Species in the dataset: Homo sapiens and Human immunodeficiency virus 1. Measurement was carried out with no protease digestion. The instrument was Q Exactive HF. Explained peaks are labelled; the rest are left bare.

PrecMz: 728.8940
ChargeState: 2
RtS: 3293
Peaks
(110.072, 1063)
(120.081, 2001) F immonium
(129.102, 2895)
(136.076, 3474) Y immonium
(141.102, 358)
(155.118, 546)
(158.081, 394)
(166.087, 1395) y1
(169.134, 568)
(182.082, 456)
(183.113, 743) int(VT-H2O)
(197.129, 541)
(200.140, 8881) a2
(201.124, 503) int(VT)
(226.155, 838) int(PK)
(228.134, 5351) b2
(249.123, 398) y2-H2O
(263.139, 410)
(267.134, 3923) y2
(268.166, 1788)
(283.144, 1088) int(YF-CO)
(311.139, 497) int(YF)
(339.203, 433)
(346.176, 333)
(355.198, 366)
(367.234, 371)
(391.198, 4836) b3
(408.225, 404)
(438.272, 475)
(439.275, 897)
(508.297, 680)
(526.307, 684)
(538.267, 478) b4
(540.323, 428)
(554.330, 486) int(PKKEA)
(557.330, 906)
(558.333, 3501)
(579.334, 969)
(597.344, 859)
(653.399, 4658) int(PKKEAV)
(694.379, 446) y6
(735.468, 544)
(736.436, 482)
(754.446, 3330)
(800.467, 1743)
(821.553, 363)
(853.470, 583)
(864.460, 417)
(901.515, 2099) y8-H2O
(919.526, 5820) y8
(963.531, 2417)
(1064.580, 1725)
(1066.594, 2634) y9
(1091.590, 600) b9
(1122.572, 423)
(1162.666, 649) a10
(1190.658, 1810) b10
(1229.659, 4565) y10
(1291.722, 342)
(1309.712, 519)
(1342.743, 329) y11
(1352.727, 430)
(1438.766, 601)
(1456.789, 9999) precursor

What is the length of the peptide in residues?
Its length is 12 residues.

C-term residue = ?
Phenylalanine, F.

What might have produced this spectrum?
NIYFPKKEAVTF
ID confidence: 99%

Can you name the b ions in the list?
b2, b3, b4, b9 and b10.